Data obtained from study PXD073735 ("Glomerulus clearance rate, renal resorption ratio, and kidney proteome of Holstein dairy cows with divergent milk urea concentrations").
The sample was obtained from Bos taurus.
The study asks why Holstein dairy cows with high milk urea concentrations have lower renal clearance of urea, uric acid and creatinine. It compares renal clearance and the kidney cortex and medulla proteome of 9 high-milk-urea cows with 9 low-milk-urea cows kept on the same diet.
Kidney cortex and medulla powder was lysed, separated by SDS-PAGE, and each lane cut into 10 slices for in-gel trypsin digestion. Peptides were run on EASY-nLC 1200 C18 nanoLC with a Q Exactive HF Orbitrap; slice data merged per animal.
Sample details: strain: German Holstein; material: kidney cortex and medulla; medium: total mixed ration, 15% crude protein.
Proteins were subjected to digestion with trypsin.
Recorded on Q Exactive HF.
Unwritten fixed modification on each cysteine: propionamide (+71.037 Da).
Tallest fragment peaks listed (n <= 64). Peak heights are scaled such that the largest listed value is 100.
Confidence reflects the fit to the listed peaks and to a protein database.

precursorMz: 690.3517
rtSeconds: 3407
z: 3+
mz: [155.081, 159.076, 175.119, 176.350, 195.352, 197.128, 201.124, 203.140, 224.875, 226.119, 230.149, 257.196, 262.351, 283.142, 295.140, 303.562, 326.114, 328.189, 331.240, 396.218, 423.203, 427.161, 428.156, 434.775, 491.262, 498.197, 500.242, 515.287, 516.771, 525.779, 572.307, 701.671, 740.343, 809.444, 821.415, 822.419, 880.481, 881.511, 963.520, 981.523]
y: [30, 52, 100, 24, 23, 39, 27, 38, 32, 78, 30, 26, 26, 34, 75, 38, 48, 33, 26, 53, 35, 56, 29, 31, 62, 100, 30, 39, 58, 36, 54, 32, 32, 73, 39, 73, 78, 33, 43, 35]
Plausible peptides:
* VPLTAPTEATSTEQAGPQSAL | 90%
Modified residues: none
Calculated monoisotopic mass: 2068.0324 Da
Intensity explained: 28%
Bond coverage: 7 of 20
Order taken from the database: V1-P2, L3-E8, S11-A15, P17-S19, A20-L21
Fragment matches: 226.119: internal-AGP, 880.481: b9+, 809.444: b8+, 572.307: y6+, 963.520: b10-H2O+, 197.128: b2+, 515.287: y5+, 203.140: y2+, 981.523: b10+, 283.142: internal-GPQ